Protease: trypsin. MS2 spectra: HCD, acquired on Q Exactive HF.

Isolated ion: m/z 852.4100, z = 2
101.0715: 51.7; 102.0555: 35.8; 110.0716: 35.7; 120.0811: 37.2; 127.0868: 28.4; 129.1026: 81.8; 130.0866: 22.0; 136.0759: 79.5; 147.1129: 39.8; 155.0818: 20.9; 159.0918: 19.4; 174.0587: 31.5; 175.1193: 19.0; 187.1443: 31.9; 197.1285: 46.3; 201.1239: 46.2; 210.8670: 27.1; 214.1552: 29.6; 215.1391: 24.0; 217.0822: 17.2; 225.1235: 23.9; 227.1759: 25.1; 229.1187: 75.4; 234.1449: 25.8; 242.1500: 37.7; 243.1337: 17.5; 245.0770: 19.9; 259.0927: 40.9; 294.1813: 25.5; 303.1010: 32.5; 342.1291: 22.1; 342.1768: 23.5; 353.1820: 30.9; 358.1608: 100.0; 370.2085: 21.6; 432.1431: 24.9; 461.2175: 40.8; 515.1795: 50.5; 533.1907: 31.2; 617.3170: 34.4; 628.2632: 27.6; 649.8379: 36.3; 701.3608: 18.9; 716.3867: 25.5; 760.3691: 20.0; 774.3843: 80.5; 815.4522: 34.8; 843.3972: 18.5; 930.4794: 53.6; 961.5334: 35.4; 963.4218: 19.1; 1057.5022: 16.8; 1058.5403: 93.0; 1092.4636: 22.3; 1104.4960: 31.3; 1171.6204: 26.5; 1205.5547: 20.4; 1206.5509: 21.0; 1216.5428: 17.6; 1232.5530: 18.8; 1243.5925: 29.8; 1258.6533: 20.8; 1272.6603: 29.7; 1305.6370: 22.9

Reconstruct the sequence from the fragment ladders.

Charge 2+ and m/z 852.4100 put the neutral mass of the precursor at 1702.805 Da.

The y ladder begins at 19.018 (water plus a proton) and is read from the C-terminus:
y1 147.1129: +128.0951 = K
y? 461.2175: +314.1046 = unidentified residues
y? 617.3170: +156.0995 = R
y? 716.3867: +99.0697 = V
y? 815.4522: +99.0655 = V
y? 930.4794: +115.0272 = D
y? 1058.5403: +128.0609 = Q
y? 1171.6204: +113.0801 = L/I
y? 1272.6603: +101.0399 = T
Step from the final y ion to the whole peptide (MH+): 431.15 = unidentified residues

With a proton (1.007) as the starting point, the b ladder from the N-terminus reads:
b1 174.0587: +173.0514 = M with the terminal +42.01
b2 303.1010: +129.0423 = E
b3 432.1431: +129.0421 = E
b4 533.1907: +101.0476 = T
b? 1243.5925: +710.4018 = unidentified residues

What the steps support is [+42.0106]-MEETLQDVVR[314.1046]K; they leave the rest open. Each L may be isoleucine.

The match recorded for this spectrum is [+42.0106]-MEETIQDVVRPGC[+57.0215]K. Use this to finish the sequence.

The gap of 314.1046 is PGC[+57.0215], calculated 314.105.
The peptide's calculated mass is 1702.802 Da.

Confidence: 99%
Fragment annotation: y1 (147.1129); y4 (461.2175); y5 (617.3170); y6 (716.3867); y7 (815.4522); y8 (930.4794); y9 (1058.5403); y10 (1171.6204); y11 (1272.6603); y12²⁺ (701.3608); b1 (174.0587); b2 (303.1010); b3 (432.1431); b4 (533.1907); b10 (1243.5925); y1-H2O (129.1026); y1-NH3 (130.0866); b4-H2O (515.1795); b5-H2O (628.2632); p-H2O²⁺ (843.3972); imm Q (101.0715); imm E (102.0555)